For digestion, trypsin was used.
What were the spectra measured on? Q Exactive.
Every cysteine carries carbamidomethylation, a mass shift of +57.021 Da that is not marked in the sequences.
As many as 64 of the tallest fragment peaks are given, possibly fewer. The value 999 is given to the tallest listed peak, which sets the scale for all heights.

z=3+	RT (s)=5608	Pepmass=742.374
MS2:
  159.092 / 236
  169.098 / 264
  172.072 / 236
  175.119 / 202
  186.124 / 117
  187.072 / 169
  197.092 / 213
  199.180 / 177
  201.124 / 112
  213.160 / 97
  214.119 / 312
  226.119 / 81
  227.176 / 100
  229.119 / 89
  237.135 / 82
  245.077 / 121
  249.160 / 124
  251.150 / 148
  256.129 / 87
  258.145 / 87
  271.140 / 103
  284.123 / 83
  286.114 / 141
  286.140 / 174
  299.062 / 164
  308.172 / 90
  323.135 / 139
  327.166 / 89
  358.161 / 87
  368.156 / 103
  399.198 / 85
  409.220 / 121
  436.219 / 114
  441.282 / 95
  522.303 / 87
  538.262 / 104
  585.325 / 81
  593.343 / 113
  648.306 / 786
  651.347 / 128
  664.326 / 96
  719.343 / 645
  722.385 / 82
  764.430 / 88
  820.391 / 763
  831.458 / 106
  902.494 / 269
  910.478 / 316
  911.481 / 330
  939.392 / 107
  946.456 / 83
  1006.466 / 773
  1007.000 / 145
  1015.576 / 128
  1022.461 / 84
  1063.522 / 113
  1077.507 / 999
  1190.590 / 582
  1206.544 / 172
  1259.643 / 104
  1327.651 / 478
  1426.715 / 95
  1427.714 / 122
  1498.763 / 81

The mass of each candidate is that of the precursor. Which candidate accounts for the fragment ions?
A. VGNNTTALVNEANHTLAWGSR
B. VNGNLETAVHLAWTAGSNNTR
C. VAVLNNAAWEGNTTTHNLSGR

Candidate B. b and y ions that find a matching peak: 3 for A, 13 for B and 2 for C.

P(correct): 99%
Annotated peaks: y1 (175.119), y6 (648.306), y7 (719.343), y8 (820.391), y9 (1006.466), y10 (1077.507), y11 (1190.590), y12 (1327.651), y12^2+ (664.326), y13 (1426.715), y20^2+ (1063.522), b2 (214.119), b3 (271.140), b2-NH3 (197.092), b4-NH3 (368.156), a2 (186.124), int NG (172.072), int VH (237.135), int HL (251.150), int NGN (286.114), int AVH (308.172), int NGNL (399.198), int TAVH (409.220), immonium W (159.092), y13 isotope (1427.714)